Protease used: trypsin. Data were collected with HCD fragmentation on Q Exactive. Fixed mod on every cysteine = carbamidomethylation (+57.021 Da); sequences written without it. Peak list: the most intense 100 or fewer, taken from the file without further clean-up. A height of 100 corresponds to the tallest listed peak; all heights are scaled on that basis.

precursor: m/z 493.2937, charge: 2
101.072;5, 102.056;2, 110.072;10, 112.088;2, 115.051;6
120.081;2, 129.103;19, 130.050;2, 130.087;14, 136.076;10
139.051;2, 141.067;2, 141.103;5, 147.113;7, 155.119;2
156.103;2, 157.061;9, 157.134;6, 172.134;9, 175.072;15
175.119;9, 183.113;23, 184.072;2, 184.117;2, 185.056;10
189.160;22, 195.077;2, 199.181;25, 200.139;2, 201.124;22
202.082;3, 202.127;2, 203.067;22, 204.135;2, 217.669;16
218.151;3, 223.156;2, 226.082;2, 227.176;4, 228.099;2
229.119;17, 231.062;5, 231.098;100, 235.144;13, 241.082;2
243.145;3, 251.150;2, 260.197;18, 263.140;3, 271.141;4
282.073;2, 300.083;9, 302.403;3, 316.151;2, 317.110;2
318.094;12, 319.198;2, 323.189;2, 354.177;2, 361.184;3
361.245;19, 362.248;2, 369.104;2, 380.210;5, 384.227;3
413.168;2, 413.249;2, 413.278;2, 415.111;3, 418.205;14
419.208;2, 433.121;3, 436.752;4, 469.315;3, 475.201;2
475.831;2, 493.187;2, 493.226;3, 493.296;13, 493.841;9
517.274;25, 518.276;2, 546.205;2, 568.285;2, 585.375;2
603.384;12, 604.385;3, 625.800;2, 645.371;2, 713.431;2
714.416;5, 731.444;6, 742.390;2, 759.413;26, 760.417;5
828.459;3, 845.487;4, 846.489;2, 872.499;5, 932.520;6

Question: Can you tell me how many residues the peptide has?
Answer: 8 residues long.

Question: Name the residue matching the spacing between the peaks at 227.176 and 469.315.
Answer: Peak-to-peak difference 242.139; matches lysine (K) with a diglycine remnant of ubiquitin, residue mass 242.138.

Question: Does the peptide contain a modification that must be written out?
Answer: Yes, the peptide has a diglycine remnant of ubiquitin on K3.

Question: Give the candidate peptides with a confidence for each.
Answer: IIK[+114.0429]VGGER
Certainty: near certain, 99%

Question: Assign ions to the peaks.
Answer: Imm-E 102.056; Imm-R-NH3 112.088; y1+ 175.119; a2+ 199.181; b2+ 227.176; y3+ 361.184; y6++ 380.210; y4+ 418.205; y4+ 13C 419.208; y7++ 436.752; b3+ 469.315; prec++ 493.296; y5+ 517.274; y5+ 13C 518.276; y6-NH3+ 742.390; y6+ 759.413; y6+ 13C 760.417; y7+ 872.499

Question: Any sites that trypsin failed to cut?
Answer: Missed cleavages: none.

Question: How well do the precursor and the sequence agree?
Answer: The deviation from the calculated m/z of 493.2931 is +1.2 ppm.

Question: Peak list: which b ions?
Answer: b2 and b3.